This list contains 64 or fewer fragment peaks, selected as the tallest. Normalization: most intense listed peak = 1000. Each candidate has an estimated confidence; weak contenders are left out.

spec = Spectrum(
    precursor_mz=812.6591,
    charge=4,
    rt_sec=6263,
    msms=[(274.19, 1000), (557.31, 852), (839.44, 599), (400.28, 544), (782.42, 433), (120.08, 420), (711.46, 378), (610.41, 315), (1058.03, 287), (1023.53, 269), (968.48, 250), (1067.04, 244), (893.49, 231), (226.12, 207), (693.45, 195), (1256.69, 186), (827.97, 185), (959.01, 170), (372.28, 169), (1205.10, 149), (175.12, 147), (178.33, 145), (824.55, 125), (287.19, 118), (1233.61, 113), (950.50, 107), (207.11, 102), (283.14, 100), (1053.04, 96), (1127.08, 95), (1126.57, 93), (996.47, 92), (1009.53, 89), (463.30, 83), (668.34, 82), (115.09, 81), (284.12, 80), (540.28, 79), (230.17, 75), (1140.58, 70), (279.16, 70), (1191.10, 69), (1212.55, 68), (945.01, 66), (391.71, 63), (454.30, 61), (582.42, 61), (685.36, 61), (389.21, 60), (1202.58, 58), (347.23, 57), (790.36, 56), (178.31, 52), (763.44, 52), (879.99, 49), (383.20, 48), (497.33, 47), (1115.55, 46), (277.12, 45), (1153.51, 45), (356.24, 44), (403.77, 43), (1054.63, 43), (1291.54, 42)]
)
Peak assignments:
120.08,F immonium
175.12,y1
226.12,internal-PQ
230.17,tag ion
274.19,y2
277.12,internal-FE
279.16,y5++
283.14,internal-GPQ
284.12,internal-EGP
287.19,b1
372.28,a2
383.20,y7-NH3++
389.21,y3
391.71,y7++
400.28,b2
497.33,b3
540.28,y5-NH3
557.31,y5
582.42,a4
610.41,b4
668.34,y6-NH3
685.36,y6
693.45,b5-H2O
711.46,b5
763.44,b12++
782.42,y7
824.55,b6
827.97,b13++
839.44,y8
893.49,b14++
959.01,b15++
968.48,y9
996.47,y17++
1023.53,b16++
1054.63,b8
1058.03,b17-H2O++
1067.04,b17++
1115.55,y10
1140.58,b18++
1153.51,y20-NH3++
1202.58,y11
1205.10,b19++
1212.55,y21++
1233.61,b20++
1256.69,b10
Candidate: [TMT6plex]-GLPITITESDIREMMESFEGPQPADVR (secure)
PTMs: a TMT 6/10/11-plex tag on the N-terminus
Matched intensity: 86%
Bond coverage: 22 of 26
Protein: RNA-binding protein 5 (RBM5, P52756)
Position in protein: 104-130
Measured neutral mass: 3246.607 Da

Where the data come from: Organism(s): Homo sapiens. Sample details: material: cultured cells. The peptides result from digestion with trypsin. The fragmentation method was HCD, and the measurements were made on Orbitrap Fusion Lumos.